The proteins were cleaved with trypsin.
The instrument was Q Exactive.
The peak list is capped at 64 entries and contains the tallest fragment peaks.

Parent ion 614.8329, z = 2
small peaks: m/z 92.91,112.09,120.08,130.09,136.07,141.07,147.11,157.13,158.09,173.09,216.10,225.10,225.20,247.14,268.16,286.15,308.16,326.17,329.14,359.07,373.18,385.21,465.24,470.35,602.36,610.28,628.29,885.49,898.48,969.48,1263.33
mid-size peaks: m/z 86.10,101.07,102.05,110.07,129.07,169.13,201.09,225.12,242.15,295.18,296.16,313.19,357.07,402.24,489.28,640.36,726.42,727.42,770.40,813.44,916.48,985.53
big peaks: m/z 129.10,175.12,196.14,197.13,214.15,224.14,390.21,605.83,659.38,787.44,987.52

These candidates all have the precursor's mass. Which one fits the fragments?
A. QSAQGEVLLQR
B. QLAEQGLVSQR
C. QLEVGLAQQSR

B (QLAEQGLVSQR). b and y ions with a match: 2 for A, 10 for B and 5 for C.

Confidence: near certain
Peak assignments:
mz,ion
175.12,y_1
390.21,y_3
489.28,y_4
602.36,y_5
659.38,y_6
787.44,y_7
916.48,y_8
987.52,y_9
242.15,b_2
313.19,b_3
158.09,y_1-NH3
286.15,y_2-NH3
373.18,y_3-NH3
224.14,b_2-H2O
225.12,b_2-NH3
295.18,b_3-H2O
296.16,b_3-NH3
610.28,b_6-NH3
101.07,a_1
214.15,a_2
605.83,prec-H2O^2
173.09,internal AE-CO
201.09,internal AE
216.10,internal SQ
329.14,internal AEQ
86.10,imm L/I
102.05,imm E
112.09,imm R-NH3